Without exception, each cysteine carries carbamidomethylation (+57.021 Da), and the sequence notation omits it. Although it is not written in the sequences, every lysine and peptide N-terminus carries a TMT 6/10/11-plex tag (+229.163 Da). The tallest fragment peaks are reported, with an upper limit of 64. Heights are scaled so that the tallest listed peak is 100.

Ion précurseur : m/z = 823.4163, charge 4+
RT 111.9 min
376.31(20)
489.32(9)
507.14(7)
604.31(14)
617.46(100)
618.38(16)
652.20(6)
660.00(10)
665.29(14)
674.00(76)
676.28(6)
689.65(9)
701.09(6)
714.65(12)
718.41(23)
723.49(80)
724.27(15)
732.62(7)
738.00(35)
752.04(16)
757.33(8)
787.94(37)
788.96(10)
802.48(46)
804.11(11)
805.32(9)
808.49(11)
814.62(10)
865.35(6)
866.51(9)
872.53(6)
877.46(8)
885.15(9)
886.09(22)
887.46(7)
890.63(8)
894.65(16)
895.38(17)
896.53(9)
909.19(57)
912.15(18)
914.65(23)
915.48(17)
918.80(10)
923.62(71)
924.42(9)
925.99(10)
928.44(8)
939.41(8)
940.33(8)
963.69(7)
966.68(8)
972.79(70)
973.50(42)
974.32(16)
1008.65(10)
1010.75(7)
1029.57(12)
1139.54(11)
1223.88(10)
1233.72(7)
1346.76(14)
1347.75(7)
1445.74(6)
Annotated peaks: 376.31 y1+, 489.32 y2+, 604.31 y3+, 617.46 b8++, 674.00 b9++, 689.65 y10++, 718.41 y4+, 723.49 b10++, 738.00 y11++, 752.04 b11++, 802.48 y12++, 866.51 y13++, 877.46 b5+, 886.09 y14-H2O++, 895.38 y14++, 909.19 b14++, 914.65 y15-H2O++, 923.62 y15++, 972.79 y16++, 1029.57 y17++, 1233.72 b8+, 1346.76 b9+, 1347.75 b9+ 13C, 1445.74 b10+
Interpretation: IDQQYLNEIVGGQEPGEEDTQNDLK
Estimated confidence: firm
Next best: none close
Mods: only the fixed ones; Elemental formula: C135[13C]8H226N34[15N]2O52; Calculated mass: 3289.6356 Da; Mass error: +0.2 ppm; Intensity explained: 62%; Backbone bonds with an ion: 13 of 24; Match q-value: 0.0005; Protein: Pre-mRNA-splicing factor 18 (PRPF18, Q99633); Species: Homo sapiens; Measured neutral mass: 3289.636 Da; Residues the ladder does not order: I1-Y5, L6-E8, G16-Q21

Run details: Sample: Homo sapiens. Experimental condition: fraction: 18. Digest: trypsin. Instrument used: Orbitrap Fusion Lumos. Fragmentation used: CID. MS2 resolution: low (0.5 m/z tolerance).